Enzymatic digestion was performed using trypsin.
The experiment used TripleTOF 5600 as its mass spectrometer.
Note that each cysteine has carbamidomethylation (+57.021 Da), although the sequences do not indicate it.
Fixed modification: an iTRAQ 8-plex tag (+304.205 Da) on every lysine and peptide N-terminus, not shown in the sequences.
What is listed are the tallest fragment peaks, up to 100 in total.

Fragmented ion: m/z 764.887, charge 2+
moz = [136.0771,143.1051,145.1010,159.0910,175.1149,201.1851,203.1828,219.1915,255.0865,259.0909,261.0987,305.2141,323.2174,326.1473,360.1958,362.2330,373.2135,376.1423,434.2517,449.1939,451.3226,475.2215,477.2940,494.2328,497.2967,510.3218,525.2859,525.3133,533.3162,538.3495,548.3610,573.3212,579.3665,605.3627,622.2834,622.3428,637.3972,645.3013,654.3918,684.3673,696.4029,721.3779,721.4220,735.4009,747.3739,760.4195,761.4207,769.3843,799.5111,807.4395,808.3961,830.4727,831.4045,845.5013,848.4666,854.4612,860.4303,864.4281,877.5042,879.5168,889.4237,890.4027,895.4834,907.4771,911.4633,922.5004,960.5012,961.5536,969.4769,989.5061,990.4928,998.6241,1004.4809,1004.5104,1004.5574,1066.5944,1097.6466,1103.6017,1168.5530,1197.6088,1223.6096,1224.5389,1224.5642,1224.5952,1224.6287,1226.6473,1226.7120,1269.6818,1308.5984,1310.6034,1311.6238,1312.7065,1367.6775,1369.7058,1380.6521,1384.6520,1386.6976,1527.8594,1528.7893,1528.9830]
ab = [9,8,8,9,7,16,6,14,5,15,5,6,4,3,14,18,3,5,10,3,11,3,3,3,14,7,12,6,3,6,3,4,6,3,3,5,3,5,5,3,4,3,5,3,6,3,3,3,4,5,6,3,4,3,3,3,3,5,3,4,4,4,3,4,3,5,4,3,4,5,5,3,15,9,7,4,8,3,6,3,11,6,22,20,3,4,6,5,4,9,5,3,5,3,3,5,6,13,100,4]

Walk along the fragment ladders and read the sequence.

The precursor m/z of 764.887 at charge 2+ translates to a neutral mass of 1527.759 Da.

y series | from C-terminus | start H2O + H+ (19.018):
y1 175.1149: +156.0971 = R
y3 360.1958: +185.0809 = a gap that may be A + N, or G + Q (this step gives no order)
y4 475.2215: +115.0257 = D
y5 622.2834: +147.0619 = F
y? 1004.4809: +382.1975 = a gap of unknown composition
Step from the final y ion to the whole peptide (MH+): 524.29 = a gap that may be G + Y, after taking off the terminal +304.21 (this step gives no order)

b ions read from the N-terminal end; the starting point is a proton (1.007):
b1 362.2330: +361.2257 = G with the terminal +304.21
b2 525.2859: +163.0529 = Y
b3 622.3428: +97.0569 = P
b4 721.4220: +99.0792 = V

Joining the ladders at b 721.4220 and y 622.2834: 186.07 = W

Sequence with mass gaps: GYPVWFD{185.0809}R.

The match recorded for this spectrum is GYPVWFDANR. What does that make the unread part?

The gap of 185.0809 is AN, calculated 185.080.
Its calculated mass is 1527.778 Da, and the precursor gives 1527.759.

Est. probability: 99%
Peak annotations: y(1) 175.1149, y(3) 360.1958, y(4) 475.2215, y(5) 622.2834, y(8) 1004.4809, b(1) 362.2330, b(2) 525.2859, b(3) 622.3428, b(4) 721.4220, b(5) 907.4771, y(7)-18 889.4237, y(7)-17 890.4027, y(8)-17(2+) 494.2328, a(2) 497.2967, imm. Y 136.0771, imm. W 159.0910